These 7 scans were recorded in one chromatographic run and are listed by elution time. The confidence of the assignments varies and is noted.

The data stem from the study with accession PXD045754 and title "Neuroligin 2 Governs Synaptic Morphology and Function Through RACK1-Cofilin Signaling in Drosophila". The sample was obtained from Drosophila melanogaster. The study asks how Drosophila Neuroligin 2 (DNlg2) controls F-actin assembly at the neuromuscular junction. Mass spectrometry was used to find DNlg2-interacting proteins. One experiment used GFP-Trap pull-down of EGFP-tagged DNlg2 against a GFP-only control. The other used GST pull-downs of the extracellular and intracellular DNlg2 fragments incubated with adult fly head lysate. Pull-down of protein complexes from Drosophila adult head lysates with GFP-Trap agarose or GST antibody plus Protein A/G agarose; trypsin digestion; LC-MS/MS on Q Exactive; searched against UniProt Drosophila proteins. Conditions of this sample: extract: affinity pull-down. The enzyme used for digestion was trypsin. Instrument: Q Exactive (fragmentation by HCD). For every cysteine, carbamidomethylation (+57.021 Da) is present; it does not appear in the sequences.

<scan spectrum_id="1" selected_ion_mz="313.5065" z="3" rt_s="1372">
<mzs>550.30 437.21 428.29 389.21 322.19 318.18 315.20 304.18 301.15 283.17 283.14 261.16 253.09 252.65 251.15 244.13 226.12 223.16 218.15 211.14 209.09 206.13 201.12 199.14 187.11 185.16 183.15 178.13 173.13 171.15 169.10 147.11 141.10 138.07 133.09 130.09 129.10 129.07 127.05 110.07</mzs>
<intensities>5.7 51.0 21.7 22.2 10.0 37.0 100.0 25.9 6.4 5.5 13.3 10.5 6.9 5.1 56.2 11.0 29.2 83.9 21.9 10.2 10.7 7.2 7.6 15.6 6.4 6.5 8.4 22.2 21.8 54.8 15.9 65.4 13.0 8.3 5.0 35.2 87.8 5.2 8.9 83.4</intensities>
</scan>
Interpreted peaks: 147.11 -> y1 | 261.16 -> y2 | 318.18 -> y3 | 389.21 -> y4 | 251.15 -> b2 | 322.19 -> b3 | 437.21 -> b4 | 550.30 -> b5 | 129.10 -> y1-H2O | 130.09 -> y1-NH3 | 244.13 -> y2-NH3 | 301.15 -> y3-NH3 | 304.18 -> b3-H2O | 223.16 -> a2 | 129.07 -> internal AG | 110.07 -> H immonium
Best candidate: HIADLAGNK (0.99)
Modified residues: none
Theoretical neutral mass: 937.4981 Da
Taxon: Drosophila melanogaster

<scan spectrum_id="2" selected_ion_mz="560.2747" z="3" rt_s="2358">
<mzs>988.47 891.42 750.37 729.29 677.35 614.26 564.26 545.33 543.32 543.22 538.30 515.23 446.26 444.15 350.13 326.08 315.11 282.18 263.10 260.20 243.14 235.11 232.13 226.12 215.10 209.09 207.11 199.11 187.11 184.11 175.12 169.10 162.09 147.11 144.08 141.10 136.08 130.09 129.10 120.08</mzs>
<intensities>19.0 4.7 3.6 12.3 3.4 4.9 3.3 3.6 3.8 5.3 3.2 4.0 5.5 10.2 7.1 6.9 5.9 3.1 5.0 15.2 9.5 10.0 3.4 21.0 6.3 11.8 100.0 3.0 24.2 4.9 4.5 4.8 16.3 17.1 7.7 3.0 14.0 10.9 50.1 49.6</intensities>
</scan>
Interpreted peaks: 147.11 -> y1 | 260.20 -> y2 | 446.26 -> y4 | 545.33 -> y5 | 891.42 -> y8 | 988.47 -> y9 | 235.11 -> b2 | 350.13 -> b3 | 129.10 -> y1-H2O | 130.09 -> y1-NH3 | 207.11 -> a2 | 187.11 -> internal DV-CO | 215.10 -> internal DV | 243.14 -> internal NK | 263.10 -> internal FD | 315.11 -> internal PGC | 444.15 -> internal PGCE | 543.22 -> internal PGCEV | 614.26 -> internal PGCEVA | 120.08 -> F immonium
Best candidate: SFDVNKPGCEVADLK (0.99)
Modified residues: only the fixed ones
Theoretical neutral mass: 1677.8032 Da
Taxon: Drosophila melanogaster

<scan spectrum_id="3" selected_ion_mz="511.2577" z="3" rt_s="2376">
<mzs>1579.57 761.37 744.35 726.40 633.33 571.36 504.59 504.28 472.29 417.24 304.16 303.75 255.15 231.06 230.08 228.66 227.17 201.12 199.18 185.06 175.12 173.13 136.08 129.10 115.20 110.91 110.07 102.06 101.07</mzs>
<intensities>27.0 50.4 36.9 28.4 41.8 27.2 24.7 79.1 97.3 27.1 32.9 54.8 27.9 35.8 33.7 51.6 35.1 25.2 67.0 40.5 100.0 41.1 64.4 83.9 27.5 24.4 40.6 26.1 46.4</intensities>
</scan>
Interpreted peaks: 175.12 -> y1 | 304.16 -> y2 | 417.24 -> y3 | 504.28 -> y4 | 633.33 -> y5 | 761.37 -> y6 | 227.17 -> b2 | 744.35 -> y6-NH3 | 199.18 -> a2 | 101.07 -> Q immonium | 102.06 -> E immonium
Best candidate: IINDESVQESLER (0.99)
Modified residues: none
Theoretical neutral mass: 1530.7526 Da
Taxon: Drosophila melanogaster

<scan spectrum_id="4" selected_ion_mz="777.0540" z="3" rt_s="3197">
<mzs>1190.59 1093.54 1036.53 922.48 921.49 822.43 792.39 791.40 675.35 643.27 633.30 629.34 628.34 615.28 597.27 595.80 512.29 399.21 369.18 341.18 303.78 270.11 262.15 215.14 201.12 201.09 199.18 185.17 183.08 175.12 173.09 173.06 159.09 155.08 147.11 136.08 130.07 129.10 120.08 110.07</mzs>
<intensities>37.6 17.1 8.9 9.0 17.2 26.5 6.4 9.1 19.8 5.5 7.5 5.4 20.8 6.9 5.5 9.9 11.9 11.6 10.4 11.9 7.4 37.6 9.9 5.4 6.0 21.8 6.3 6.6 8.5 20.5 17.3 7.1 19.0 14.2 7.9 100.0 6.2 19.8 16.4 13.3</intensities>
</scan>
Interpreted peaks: 175.12 -> y1 | 628.34 -> y6 | 791.40 -> y7 | 792.39 -> b7 | 136.08 -> Y immonium
Best candidate: KDLYANSVLSGGTTMYPGIADR (0.60)

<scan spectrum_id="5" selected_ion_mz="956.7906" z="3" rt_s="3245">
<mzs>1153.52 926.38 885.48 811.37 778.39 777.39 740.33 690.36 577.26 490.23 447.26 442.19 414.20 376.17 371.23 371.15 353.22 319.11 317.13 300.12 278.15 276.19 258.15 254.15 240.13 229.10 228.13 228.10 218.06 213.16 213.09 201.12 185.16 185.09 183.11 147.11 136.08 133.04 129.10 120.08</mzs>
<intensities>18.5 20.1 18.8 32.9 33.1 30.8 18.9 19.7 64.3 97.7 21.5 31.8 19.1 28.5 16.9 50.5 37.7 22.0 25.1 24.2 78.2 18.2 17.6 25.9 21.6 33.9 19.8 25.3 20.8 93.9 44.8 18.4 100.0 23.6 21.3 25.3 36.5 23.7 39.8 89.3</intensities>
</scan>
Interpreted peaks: 147.11 -> y1 | 278.15 -> y2 | 490.23 -> y4 | 577.26 -> y5 | 740.33 -> y6 | 811.37 -> y7 | 1153.52 -> y10 | 213.16 -> b2 | 129.10 -> y1-H2O | 185.16 -> a2 | 183.11 -> internal IS-H2O | 185.09 -> internal PS | 201.12 -> internal IS | 213.09 -> internal PD | 218.06 -> internal CG | 228.13 -> internal NL | 229.10 -> internal PM | 300.12 -> internal SPD | 317.13 -> internal VCG | 371.15 -> internal PSAD | 376.17 -> internal PMF | 414.20 -> internal NLDA | 442.19 -> internal PSADA | 120.08 -> F immonium | 133.04 -> C(cam) immonium | 136.08 -> Y immonium
Best candidate: VIISAPSADAPMFVCGVNLDAYSPDMK (0.90)
Modified residues: only the fixed ones
Theoretical neutral mass: 2867.3544 Da
Taxon: Drosophila melanogaster

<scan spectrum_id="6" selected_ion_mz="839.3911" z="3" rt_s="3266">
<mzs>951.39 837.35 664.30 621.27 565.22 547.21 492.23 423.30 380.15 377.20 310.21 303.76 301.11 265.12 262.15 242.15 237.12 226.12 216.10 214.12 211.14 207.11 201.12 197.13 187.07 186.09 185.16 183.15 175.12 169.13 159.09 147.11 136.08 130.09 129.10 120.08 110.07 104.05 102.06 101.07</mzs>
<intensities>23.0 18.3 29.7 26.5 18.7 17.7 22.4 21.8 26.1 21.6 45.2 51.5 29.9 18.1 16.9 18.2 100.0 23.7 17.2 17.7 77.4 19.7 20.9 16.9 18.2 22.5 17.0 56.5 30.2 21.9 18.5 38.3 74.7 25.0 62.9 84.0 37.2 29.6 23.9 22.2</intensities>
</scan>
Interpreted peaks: 147.11 -> y1 | 377.20 -> y3 | 492.23 -> y4 | 621.27 -> y5 | 837.35 -> y7 | 951.39 -> y8 | 265.12 -> b2 | 380.15 -> b3 | 565.22 -> b5 | 664.30 -> b6 | 129.10 -> y1-H2O | 130.09 -> y1-NH3 | 547.21 -> b5-H2O | 237.12 -> a2 | 169.13 -> internal VP-CO | 183.15 -> internal PL-CO | 186.09 -> internal AN | 187.07 -> internal DA | 197.13 -> internal VP | 211.14 -> internal PL | 214.12 -> internal NV | 216.10 -> internal NT | 301.11 -> internal DAN | 310.21 -> internal VPL | 423.30 -> internal PLVL | 102.06 -> E immonium | 104.05 -> M immonium | 120.08 -> F immonium | 136.08 -> Y immonium
Best candidate: TYDANVPLVLMNSFNTDEDTEK (0.90)
Modified residues: none
Theoretical neutral mass: 2515.1424 Da

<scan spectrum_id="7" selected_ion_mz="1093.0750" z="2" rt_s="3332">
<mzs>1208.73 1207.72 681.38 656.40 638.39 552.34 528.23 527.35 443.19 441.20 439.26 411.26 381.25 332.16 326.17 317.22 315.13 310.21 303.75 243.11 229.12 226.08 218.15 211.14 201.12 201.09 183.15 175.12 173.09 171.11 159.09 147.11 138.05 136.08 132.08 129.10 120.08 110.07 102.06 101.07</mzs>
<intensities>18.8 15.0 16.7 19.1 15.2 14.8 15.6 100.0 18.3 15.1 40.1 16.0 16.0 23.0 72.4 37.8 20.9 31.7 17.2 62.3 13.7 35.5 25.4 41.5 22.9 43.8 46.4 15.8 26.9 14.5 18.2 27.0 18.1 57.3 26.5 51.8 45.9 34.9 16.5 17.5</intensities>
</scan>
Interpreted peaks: 147.11 -> y1 | 218.15 -> y2 | 317.22 -> y3 | 527.35 -> y5 | 656.40 -> y6 | 1207.72 -> y11 | 201.09 -> b2 | 315.13 -> b3 | 443.19 -> b4 | 129.10 -> y1-H2O | 201.12 -> y2-NH3 | 638.39 -> y6-H2O | 173.09 -> a2 | 310.21 -> internal PIV | 326.17 -> internal DPL | 381.25 -> internal PIVA | 439.26 -> internal PLDI | 441.20 -> internal DPLD | 552.34 -> internal PLDII | 681.38 -> internal PLDIIE | 101.07 -> Q immonium | 102.06 -> E immonium | 136.08 -> Y immonium | 1208.73 -> y11 iso1
Best candidate: AENQYGLSDPLDIIEPIVAK (0.90)
Modified residues: none
Theoretical neutral mass: 2184.1314 Da
Taxon: Drosophila melanogaster